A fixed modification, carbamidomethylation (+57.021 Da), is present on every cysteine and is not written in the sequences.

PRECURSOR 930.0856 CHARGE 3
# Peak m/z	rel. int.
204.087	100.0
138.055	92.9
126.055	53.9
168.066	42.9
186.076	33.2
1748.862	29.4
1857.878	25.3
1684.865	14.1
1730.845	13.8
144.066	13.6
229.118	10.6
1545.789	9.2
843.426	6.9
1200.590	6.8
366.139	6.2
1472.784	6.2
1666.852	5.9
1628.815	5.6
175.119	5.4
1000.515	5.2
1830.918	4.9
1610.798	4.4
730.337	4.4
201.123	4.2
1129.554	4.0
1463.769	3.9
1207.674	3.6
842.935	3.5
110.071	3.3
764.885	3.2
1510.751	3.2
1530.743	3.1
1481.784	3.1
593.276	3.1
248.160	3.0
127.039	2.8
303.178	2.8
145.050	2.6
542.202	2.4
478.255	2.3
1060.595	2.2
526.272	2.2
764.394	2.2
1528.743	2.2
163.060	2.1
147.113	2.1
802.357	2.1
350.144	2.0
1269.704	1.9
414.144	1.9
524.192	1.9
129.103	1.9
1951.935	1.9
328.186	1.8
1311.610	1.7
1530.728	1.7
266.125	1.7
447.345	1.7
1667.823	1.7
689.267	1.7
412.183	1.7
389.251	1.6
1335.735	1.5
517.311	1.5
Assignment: EM(ox)HQFLIN(HexNAc3Hex3Fuc1)QTLR via the M+1 peak - 90%
Modified residues: oxidation on M2 and an N-glycan of composition HexNAc3Hex3Fuc1 on N8
Bonds covered: 8 of 11
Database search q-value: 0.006
Observed mass: 2787.235 Da (M+1 peak)
Order taken from the database: E1-M2, I7-N8, T10-L11
Annotation: HexNAc oxonium 204.087; HexNAc fragment oxonium 138.055; HexNAc-2H2O oxonium 168.066; HexNAc-H2O oxonium 186.076; Y1 1748.862; HexNAc fragment oxonium 144.066; Y0 1545.789; HexHexNAc oxonium 366.139; y1 175.119; imm. H 110.071; b4 542.202; b6 802.357; b3-64 350.144; y10 1269.704; b3 414.144; b4-18 524.192; Y2 1951.935; internal HQ 266.125; b5 689.267; y3 389.251; y4 517.311

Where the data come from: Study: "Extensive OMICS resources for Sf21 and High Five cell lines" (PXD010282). The study's record names Spodoptera frugiperda and Trichoplusia ni. Experimental condition: strain: Sf21; material: cells; extract: tryptic peptides, high pH reversed-phase prefractionated; method: MaxQuant Andromeda peak list, HCD FTMS. Proteins were subjected to digestion with trypsin. Where isotope peaks gave a fragment's charge, it was converted to its singly charged m/z.